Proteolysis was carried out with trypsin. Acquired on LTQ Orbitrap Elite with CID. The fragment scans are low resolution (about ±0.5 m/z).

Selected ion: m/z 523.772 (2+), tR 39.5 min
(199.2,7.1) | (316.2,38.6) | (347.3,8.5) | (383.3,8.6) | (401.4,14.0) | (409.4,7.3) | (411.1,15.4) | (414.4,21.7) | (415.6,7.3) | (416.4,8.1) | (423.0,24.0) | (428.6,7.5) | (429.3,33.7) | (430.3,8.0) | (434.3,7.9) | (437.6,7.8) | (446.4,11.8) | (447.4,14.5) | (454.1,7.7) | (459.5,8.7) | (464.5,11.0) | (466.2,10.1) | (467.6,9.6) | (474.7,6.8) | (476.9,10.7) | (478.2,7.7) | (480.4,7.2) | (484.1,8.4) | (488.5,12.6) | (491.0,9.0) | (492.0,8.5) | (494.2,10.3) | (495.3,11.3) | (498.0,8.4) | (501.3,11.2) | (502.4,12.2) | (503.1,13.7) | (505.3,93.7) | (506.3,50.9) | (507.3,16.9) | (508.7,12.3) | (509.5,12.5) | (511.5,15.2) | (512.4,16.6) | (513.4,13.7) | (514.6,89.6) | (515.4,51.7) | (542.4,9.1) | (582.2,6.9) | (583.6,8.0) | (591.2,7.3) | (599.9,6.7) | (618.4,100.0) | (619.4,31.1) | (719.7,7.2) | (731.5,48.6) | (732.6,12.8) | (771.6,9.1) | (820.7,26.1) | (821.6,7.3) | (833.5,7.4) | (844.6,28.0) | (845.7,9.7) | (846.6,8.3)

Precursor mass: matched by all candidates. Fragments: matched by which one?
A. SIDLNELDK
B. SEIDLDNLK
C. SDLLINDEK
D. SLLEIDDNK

Answer: C
b and y ion matches: 6 for A, 2 for B, 10 for C and 3 for D.

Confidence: 0.99
Peak assignments:
mz,ion
505.3,y(4)
618.4,y(5) +I
731.5,y(6) +L
844.6,y(7) +L
423.0,y(7)++
480.4,y(8)++ +D
316.2,b(3) +SDL
429.3,b(4) +L
542.4,b(5) +I
771.6,b(7) +ND
514.6,parent-H2O++
430.3,b(4) isotope
619.4,y(5) isotope
732.6,y(6) isotope
845.7,y(7) isotope